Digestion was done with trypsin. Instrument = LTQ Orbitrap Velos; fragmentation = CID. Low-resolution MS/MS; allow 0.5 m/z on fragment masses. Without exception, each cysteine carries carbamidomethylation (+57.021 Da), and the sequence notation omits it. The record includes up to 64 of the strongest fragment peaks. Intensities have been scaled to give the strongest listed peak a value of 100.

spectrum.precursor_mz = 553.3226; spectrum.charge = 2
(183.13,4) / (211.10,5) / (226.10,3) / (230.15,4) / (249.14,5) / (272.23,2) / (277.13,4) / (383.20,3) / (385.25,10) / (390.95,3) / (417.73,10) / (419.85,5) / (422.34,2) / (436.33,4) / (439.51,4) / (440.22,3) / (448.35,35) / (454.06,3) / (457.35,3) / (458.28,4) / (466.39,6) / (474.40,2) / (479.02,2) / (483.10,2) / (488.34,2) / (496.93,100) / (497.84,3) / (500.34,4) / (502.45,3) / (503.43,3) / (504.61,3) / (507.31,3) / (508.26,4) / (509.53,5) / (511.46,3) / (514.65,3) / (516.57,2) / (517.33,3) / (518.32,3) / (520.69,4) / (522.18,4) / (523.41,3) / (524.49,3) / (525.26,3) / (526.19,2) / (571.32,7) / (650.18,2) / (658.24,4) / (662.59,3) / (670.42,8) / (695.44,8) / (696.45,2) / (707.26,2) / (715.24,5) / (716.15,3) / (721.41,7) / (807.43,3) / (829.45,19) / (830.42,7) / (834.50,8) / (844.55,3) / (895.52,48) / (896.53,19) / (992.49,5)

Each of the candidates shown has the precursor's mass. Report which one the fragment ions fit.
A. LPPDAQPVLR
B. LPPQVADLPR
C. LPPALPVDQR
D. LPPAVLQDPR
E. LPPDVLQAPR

B, sequence LPPQVADLPR.

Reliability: near certain, 99%
Fragment matches:
m/z 272.23: y2
m/z 385.25: y3
m/z 500.34: y4
m/z 571.32: y5
m/z 670.42: y6
m/z 895.52: y8
m/z 448.35: y8²⁺
m/z 992.49: y9
m/z 496.93: y9²⁺
m/z 211.10: b2
m/z 436.33: b4
m/z 721.41: b7
m/z 834.50: b8
m/z 517.33: b5-H2O
m/z 518.32: b5-NH3
m/z 183.13: a2
m/z 507.31: a5
m/z 896.53: y8 13C